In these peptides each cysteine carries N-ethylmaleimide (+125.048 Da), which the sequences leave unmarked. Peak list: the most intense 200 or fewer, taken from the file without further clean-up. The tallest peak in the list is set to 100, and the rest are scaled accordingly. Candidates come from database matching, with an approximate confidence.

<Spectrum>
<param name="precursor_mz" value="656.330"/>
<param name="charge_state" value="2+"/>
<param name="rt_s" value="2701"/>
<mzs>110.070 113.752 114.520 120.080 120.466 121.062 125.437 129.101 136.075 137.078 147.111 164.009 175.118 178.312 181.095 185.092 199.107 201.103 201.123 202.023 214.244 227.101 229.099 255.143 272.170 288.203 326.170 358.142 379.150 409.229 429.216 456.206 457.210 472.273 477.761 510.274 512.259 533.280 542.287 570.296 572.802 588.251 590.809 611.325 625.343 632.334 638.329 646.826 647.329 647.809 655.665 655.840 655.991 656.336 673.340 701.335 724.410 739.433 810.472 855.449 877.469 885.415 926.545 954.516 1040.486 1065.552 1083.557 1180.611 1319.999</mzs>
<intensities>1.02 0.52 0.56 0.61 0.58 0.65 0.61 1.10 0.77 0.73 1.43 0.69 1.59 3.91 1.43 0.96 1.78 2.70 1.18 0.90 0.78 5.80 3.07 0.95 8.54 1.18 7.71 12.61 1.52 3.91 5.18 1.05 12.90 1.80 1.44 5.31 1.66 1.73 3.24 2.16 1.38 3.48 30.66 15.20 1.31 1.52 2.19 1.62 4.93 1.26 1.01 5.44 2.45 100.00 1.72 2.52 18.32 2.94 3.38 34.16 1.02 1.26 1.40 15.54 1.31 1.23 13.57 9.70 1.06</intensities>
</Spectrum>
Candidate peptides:
1. MPEVMLTTHPR (secure)
Modified residues: none
Formula: C56H94N16O16S2
Bond coverage: 10 of 10
Order not shown by the fragments: none
Identified fragments:
y7: 855.449
y10²⁺: 590.809
y6: 724.410
y8: 954.516
y5: 611.325
y9: 1083.557
b4: 457.210
b3: 358.142
y10: 1180.611
y2: 272.170
PEV internal: 326.170
PE internal: 227.101
y4: 510.274
a4: 429.216
precursor-H2O²⁺: 647.329
y3: 409.229
b5: 588.251
y9²⁺: 542.287
b2: 229.099
a2: 201.103
b6: 701.335
PEVML internal: 570.296
PE-CO internal: 199.107
y9-H2O²⁺: 533.280
a6: 673.340
y1: 175.118
y8²⁺: 477.761
b9: 1040.486
b8-H2O: 885.415
y9-H2O: 1065.552
imm(H): 110.070
y2-NH3: 255.143

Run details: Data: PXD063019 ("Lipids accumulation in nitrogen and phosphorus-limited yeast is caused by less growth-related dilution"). The study covers Yarrowia lipolytica and Rhodotorula toruloides. Sample conditions: strain: IFO0880; material: cells; method: label-free data-dependent acquisition, Orbitrap Fusion Lumos. The enzyme used for digestion was trypsin. Fragment ions were generated by HCD.